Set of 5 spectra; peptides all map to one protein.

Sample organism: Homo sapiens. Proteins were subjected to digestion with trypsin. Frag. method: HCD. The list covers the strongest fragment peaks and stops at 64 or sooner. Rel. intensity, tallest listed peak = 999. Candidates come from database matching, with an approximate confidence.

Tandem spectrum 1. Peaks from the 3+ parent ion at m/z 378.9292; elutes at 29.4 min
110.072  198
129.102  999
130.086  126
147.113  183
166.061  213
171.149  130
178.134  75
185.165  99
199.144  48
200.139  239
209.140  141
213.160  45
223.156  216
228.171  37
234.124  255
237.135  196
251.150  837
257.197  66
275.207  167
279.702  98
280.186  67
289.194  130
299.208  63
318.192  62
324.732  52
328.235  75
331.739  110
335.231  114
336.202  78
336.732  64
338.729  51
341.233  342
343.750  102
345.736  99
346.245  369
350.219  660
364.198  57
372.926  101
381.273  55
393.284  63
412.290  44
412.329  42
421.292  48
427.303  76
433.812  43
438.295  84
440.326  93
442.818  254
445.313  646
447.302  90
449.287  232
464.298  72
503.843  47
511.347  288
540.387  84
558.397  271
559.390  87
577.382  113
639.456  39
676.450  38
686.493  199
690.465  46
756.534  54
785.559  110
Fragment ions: 147.113 -> y1, 275.207 -> y2, 346.245 -> y3, 445.313 -> y4, 558.397 -> y5, 279.702 -> y5^2+, 686.493 -> y6, 343.750 -> y6^2+, 785.559 -> y7, 393.284 -> y7^2+, 442.818 -> y8^2+, 511.347 -> y9^2+, 341.233 -> y9^3+, 251.150 -> b2, 350.219 -> b3, 449.287 -> b4, 577.382 -> b5, 289.194 -> b5^2+, 690.465 -> b6, 345.736 -> b6^2+, 129.102 -> y1-H2O, 130.086 -> y1-NH3, 257.197 -> y2-H2O, 328.235 -> y3-H2O, 427.303 -> y4-H2O, 280.186 -> b5-H2O^2+, 336.732 -> b6-H2O^2+, 421.292 -> a4, 372.926 -> prec-H2O^3+, 171.149 -> int(VV-CO), 185.165 -> int(IV-CO), 199.144 -> int(VV), 200.139 -> int(AK), 209.140 -> int(HV-CO), 213.160 -> int(IV), 228.171 -> int(VK), 237.135 -> int(HV), 299.208 -> int(VAK), 336.202 -> int(HVV), 412.290 -> int(KIVA), 440.326 -> int(VVKI), 464.298 -> int(HVVK), 110.072 -> imm(H)
Rank 1: LHVVKIVAKK, probability 99%

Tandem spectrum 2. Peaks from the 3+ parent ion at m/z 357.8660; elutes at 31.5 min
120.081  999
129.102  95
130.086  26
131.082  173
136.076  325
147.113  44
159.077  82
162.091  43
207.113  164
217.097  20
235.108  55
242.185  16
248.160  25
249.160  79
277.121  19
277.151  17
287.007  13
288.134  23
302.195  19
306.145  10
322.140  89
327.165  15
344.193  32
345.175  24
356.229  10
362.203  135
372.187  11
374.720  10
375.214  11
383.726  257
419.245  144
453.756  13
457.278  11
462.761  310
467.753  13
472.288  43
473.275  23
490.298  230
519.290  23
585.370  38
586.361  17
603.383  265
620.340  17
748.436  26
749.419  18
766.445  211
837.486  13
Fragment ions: 147.113 -> y1, 248.160 -> y2, 362.203 -> y3, 490.298 -> y4, 603.383 -> y5, 302.195 -> y5^2+, 766.445 -> y6, 383.726 -> y6^2+, 837.486 -> y7, 419.245 -> y7^2+, 462.761 -> y8^2+, 235.108 -> b2, 306.145 -> b3, 129.102 -> y1-H2O, 130.086 -> y1-NH3, 344.193 -> y3-H2O, 345.175 -> y3-NH3, 472.288 -> y4-H2O, 473.275 -> y4-NH3, 585.370 -> y5-H2O, 586.361 -> y5-NH3, 748.436 -> y6-H2O, 749.419 -> y6-NH3, 374.720 -> y6-H2O^2+, 375.214 -> y6-NH3^2+, 453.756 -> y8-H2O^2+, 217.097 -> b2-H2O, 288.134 -> b3-H2O, 207.113 -> a2, 131.082 -> int(SA-CO), 159.077 -> int(SA), 242.185 -> int(IK), 322.140 -> int(SAY), 356.229 -> int(IKN), 457.278 -> int(IKNT), 519.290 -> int(YIKN), 120.081 -> imm(F), 136.076 -> imm(Y)
Rank 1: FSAYIKNTK, probability 99%

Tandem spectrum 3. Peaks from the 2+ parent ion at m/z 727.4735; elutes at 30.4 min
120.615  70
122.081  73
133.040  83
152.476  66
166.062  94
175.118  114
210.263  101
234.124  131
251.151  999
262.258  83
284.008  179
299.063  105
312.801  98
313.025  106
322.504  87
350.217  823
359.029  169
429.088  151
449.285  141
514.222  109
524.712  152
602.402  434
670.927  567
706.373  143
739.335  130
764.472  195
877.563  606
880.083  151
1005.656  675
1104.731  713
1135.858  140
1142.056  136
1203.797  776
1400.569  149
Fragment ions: 175.118 -> y1, 764.472 -> y6, 877.563 -> y7, 1005.656 -> y8, 1104.731 -> y9, 1203.797 -> y10, 602.402 -> y10^2+, 670.927 -> y11^2+, 251.151 -> b2, 350.217 -> b3, 449.285 -> b4
Rank 1: LHVVKIVAKKYR, probability 99%

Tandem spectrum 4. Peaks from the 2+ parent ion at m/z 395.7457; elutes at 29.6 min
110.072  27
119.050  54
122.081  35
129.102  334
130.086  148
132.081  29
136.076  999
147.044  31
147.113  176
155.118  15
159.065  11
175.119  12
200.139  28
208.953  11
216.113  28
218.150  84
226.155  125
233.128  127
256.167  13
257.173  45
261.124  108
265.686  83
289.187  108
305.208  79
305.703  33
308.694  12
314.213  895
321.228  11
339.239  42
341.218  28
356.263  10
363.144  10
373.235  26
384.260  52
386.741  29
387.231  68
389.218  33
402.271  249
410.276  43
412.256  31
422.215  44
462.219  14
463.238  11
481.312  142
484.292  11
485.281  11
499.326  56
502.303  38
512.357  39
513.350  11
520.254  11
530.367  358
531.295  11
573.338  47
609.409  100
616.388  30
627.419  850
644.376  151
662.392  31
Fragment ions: 147.113 -> y1, 218.150 -> y2, 289.187 -> y3, 402.271 -> y4, 530.367 -> y5, 265.686 -> y5^2+, 627.419 -> y6, 314.213 -> y6^2+, 261.124 -> b2, 389.218 -> b3, 502.303 -> b4, 573.338 -> b5, 644.376 -> b6, 129.102 -> y1-H2O, 130.086 -> y1-NH3, 200.139 -> y2-H2O, 384.260 -> y4-H2O, 257.173 -> y5-NH3^2+, 305.703 -> y6-NH3^2+, 484.292 -> b4-H2O, 485.281 -> b4-NH3, 233.128 -> a2, 386.741 -> prec-H2O^2+, 387.231 -> prec-NH3^2+, 226.155 -> int(PK), 256.167 -> int(LAA), 339.239 -> int(PKL), 410.276 -> int(PKLA), 481.312 -> int(PKLAA), 136.076 -> imm(Y)
Rank 1: YPKLAAK, probability 99%

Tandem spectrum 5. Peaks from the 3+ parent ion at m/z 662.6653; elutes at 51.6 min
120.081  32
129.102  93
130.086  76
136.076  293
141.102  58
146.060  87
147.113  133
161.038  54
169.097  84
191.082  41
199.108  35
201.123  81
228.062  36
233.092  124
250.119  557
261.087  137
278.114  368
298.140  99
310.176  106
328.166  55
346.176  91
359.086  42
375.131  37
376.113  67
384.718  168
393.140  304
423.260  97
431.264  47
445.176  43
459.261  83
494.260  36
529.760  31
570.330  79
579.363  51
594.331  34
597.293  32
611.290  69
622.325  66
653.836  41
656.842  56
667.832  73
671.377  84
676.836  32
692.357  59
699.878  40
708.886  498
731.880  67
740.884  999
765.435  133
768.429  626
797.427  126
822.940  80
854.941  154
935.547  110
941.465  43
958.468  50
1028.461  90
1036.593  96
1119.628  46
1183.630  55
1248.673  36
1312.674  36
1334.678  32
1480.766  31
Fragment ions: 147.113 -> y1, 423.260 -> y3, 579.363 -> y4, 765.435 -> y5, 935.547 -> y7, 1036.593 -> y8, 1183.630 -> y9, 1312.674 -> y10, 656.842 -> y10^2+, 692.357 -> y11^2+, 1480.766 -> y12, 740.884 -> y12^2+, 797.427 -> y13^2+, 854.941 -> y14^2+, 278.114 -> b2, 393.140 -> b3, 129.102 -> y1-H2O, 130.086 -> y1-NH3, 1119.628 -> y9-CH4SO, 1248.673 -> y10-CH4SO, 708.886 -> y12-CH4SO^2+, 731.880 -> y12-H2O^2+, 822.940 -> y14-CH4SO^2+, 261.087 -> b2-NH3, 375.131 -> b3-H2O, 376.113 -> b3-NH3, 250.119 -> a2, 141.102 -> int(PA-CO), 169.097 -> int(PA), 298.140 -> int(PAE), 445.176 -> int(PAEM[Oxidation]), 136.076 -> imm(Y)
Rank 1: NYDIPAEM[Oxidation]TGLWRYLK, probability 99%

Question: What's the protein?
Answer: Chloride intracellular channel protein 5 (CLIC5, Q9NZA1).

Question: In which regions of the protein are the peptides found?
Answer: YPKLAAK (260-266), FSAYIKNTK (281-289), LHVVKIVAKK (351-360), LHVVKIVAKKYR (351-362), NYDIPAEMTGLWRYLK (363-378).

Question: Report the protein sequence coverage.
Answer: The covered part amounts to 44 of 410 residues (11%).